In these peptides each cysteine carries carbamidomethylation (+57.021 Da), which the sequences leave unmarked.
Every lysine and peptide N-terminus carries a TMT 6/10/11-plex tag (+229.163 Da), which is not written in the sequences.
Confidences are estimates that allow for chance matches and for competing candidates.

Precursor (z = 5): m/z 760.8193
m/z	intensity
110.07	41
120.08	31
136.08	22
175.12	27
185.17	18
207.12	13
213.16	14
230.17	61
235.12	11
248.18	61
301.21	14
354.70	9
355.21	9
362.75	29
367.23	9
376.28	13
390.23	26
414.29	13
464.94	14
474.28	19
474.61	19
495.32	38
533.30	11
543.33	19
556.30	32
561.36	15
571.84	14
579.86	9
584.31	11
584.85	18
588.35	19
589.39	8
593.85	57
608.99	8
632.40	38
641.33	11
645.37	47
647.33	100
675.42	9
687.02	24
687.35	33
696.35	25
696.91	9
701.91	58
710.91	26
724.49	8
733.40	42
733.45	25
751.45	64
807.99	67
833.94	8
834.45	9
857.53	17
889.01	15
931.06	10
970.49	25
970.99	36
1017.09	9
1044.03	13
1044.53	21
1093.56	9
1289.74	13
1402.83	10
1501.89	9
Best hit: HKPTYTPHMDTGDFVIVINADKVTVTGR [very high, 99%]
Calculated mass: 3799.0700 Da
Error: -2.6 ppm
Cleavages seen: 18 of 27
Organism: Synechococcus elongatus
Observed mass: 3799.060 Da
Residues the ladder does not order: P3-Y5, P7-H8, M9-D10, A20-D21, K22-V23, T24-G27
Fragment matches: 110.07 = imm H, 120.08 = imm F, 136.08 = imm Y, 175.12 = y1, 185.17 = int(VI-CO), 207.12 = int(PH-CO), 213.16 = int(VI), 230.17 = tag ion, 235.12 = int(PH), 362.75 = b2++, 367.23 = b1, 474.28 = b8+++, 474.61 = b8+++ isotope, 495.32 = y7++, 533.30 = y5, 543.33 = b5++, 556.30 = b10+++, 584.85 = b6-H2O++, 588.35 = y9++, 593.85 = b6++, 608.99 = b12+++, 645.37 = y10++, 647.33 = b13+++, 696.35 = b14+++, 701.91 = y11++, 710.91 = b8++, 724.49 = b2, 751.45 = y12++, 807.99 = y13++, 833.94 = b10++, 834.45 = b10++ isotope, 857.53 = y14++, 931.06 = y15++, 970.49 = b13++, 970.99 = b13++ isotope, 1017.09 = y17++, 1044.03 = b14++, 1044.53 = b14++ isotope, 1093.56 = b15++, 1289.74 = y10, 1402.83 = y11, 1501.89 = y12

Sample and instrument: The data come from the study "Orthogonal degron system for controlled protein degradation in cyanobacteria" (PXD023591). Source species: Synechococcus elongatus PCC 7942 = FACHB-805. The digest was prepared with trypsin.